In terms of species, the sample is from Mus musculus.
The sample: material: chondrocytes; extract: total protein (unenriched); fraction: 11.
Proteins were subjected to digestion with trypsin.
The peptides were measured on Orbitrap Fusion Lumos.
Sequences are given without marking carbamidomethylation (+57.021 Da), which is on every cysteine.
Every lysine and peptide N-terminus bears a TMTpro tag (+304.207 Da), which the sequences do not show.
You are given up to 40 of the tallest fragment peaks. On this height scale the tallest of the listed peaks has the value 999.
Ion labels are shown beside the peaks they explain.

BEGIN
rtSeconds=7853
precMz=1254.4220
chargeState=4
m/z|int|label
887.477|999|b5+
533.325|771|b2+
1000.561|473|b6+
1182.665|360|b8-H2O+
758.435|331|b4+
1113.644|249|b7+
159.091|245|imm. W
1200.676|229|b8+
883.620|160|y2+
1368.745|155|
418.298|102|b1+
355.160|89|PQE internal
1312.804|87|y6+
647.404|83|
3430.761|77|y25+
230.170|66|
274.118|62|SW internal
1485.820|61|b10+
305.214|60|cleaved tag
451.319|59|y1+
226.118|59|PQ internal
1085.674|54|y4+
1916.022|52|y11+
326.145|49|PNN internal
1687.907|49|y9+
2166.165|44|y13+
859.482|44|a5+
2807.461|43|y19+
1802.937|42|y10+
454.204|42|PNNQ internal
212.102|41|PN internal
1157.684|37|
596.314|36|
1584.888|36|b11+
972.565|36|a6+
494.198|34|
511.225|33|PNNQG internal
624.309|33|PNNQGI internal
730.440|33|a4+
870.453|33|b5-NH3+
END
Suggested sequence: LDPQELLSWVVPNNQGIAQEEALHLIDEMDLNSDKK 99%
Mass error: +0.2 ppm | Share of listed intensity explained: 93% | Backbone bonds with an ion: 18 of 35 | Measured neutral mass: 5013.659 Da